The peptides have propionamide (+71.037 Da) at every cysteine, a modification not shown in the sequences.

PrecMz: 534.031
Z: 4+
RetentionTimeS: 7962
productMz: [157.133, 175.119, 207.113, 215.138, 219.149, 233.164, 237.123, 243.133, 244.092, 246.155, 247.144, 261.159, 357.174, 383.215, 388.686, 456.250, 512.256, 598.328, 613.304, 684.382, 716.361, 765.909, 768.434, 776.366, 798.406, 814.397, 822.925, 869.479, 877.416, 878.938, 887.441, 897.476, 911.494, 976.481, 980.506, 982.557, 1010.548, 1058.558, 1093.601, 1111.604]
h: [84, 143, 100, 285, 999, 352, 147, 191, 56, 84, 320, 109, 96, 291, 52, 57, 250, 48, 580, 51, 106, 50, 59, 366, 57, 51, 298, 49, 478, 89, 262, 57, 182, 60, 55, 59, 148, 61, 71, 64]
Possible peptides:
- VFLENVIRDAVTYTEHAR (very strong, 99%)
PTMs: none
Theoretical neutral mass: 2132.1015 Da
Bonds covered: 13 of 17
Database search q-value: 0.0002
From protein: Histone H4 (PANT1444_LOCUS17313, A0A7S0NAG5)
Precursor neutral mass: 2132.095 Da
Order not fixed by the main ion series: V1-F2, I7-A10
Annotation: y1 (175.119), internal LE-CO (215.138), a2 (219.149), internal FL-CO (233.164), internal LE (243.133), internal EN (244.092), y2 (246.155), b2 (247.144), internal FL (261.159), internal LEN (357.174), y3 (383.215), y6++ (388.686), y4 (512.256), y5 (613.304), y12++ (716.361), y13++ (765.909), y6 (776.366), y14++ (822.925), y7 (877.416), y15-NH3++ (878.938), y15++ (887.441), y8 (976.481)

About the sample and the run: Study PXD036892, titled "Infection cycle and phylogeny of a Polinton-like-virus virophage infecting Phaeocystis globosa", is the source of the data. Sample conditions: method: Q Exactive HF. Proteolysis was carried out with trypsin. The technique used to fragment the peptides was HCD.